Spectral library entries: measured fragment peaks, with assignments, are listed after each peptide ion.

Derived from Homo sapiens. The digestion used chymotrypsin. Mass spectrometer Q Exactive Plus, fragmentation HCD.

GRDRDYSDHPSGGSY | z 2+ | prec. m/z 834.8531
107.268: 6,
110.071: 6 "imm. H",
235.119: 35 "int. HP",
329.156: 19 "b3+",
483.206: 8 "b8++",
485.254: 6 "b4+",
551.735: 9 "b9++",
567.240: 48 "y6+",
600.283: 21 "b5+",
661.655: 15,
661.990: 17,
662.323: 8,
686.289: 49 "y7-H2O+",
700.802: 6 "b13++",
704.299: 98 "y7+",
735.808: 7 "b14-NH3++",
744.311: 7 "b14++",
753.321: 36,
791.030: 10,
791.360: 6,
796.705: 8,
797.034: 10,
813.842: 7,
817.333: 16,
825.846: 52 "precursor-H2O++",
826.341: 65 "precursor-NH3++",
828.718: 9,
829.055: 17,
829.382: 7,
851.362: 7,
867.401: 8,
923.381: 6,
930.366: 5,
947.393: 28 "b8-H2O+",
948.382: 29 "b8-NH3+",
965.405: 100 "b8+",
1069.419: 22 "y10+",
1085.442: 12 "b9-NH3+",
1102.466: 6 "b9+",
1340.539: 9 "y12+"
Confidence: high, 99%

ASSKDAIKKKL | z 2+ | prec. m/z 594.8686
110.072: 17,
129.102: 100,
175.120: 10,
202.083: 26,
216.135: 12 "int. SK",
228.099: 7 "b3-H2O+",
257.196: 17 "int. KK",
260.197: 36 "y2+",
273.118: 13,
355.073: 8,
357.069: 12,
388.294: 15 "y3+",
450.290: 10,
451.748: 6,
452.247: 8,
465.277: 10 "b9++",
472.323: 7 "y8++",
489.231: 11 "b5+",
515.833: 18 "y9++",
516.392: 7 "y4+",
520.318: 8 "b10-H2O++",
529.322: 46 "b10++",
538.328: 21,
559.352: 13 "y10++",
560.269: 13 "b6+",
562.623: 7,
577.793: 7,
585.866: 23 "precursor-H2O++",
588.959: 7,
645.365: 7,
673.352: 19 "b7+",
681.854: 7,
690.362: 36,
690.862: 45,
700.510: 7 "y6+",
790.401: 9,
790.900: 11,
801.448: 11 "b8+",
815.532: 15 "y7+",
929.543: 20 "b9+"
Confidence: high, 99%

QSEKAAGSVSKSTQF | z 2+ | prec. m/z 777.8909
101.071: 11 "a1+",
129.102: 56,
178.053: 24,
198.088: 7 "b2-H2O+",
210.025: 23,
216.098: 7 "b2+",
216.133: 10 "int. SK",
230.112: 9 "int. TQ",
240.134: 13,
276.134: 12 "y2-H2O+",
277.117: 12 "y2-NH3+",
294.144: 13 "y2+",
327.131: 8 "b3-H2O+",
345.141: 11 "b3+",
455.221: 8 "b4-H2O+",
526.264: 7 "b5-H2O+",
527.246: 16 "b5-NH3+",
544.270: 10 "b5+",
594.323: 37,
597.299: 7 "b6-H2O+",
598.283: 14 "b6-NH3+",
610.320: 9 "y5+",
615.308: 9 "b6+",
631.329: 11 "b13++",
678.327: 8,
686.347: 17 "b14-H2O++",
695.350: 12 "b14++",
697.353: 16 "y6+",
751.359: 7,
759.878: 7,
760.373: 19,
768.884: 59 "precursor-H2O++",
769.380: 100 "precursor-NH3++",
840.423: 7 "b9-H2O+",
940.470: 21 "y9+",
945.463: 7 "b10+",
962.473: 12,
1011.507: 22 "y10+",
1082.548: 22 "y11+",
1106.521: 11
Confidence: high, 99%

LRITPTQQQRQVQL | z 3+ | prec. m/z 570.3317
101.071: 37 "imm. Q",
102.055: 11,
110.071: 12,
120.081: 14,
129.102: 25,
132.102: 41 "y1+",
134.993: 11,
136.075: 48,
165.054: 36,
182.081: 72,
197.129: 14,
201.123: 13,
210.025: 50,
211.107: 23,
212.021: 12,
229.118: 11,
239.102: 22,
242.150: 39 "y2-H2O+",
243.133: 30 "y2-NH3+",
253.116: 11,
332.710: 20 "b6-H2O++",
396.741: 12 "b7-H2O++",
444.920: 12,
484.324: 35 "b4+",
488.721: 17,
611.855: 34 "b10++",
661.885: 22,
664.412: 15 "b6-H2O+",
675.882: 73 "b11++",
682.423: 18 "b6+",
711.419: 100,
716.908: 10 "b12-NH3++",
725.417: 82 "b12++",
726.430: 11,
768.413: 10,
771.444: 12 "y6+",
775.446: 23,
789.445: 71 "b13++",
810.479: 14 "b7+",
899.498: 16 "y7+"
Confidence: high, 99%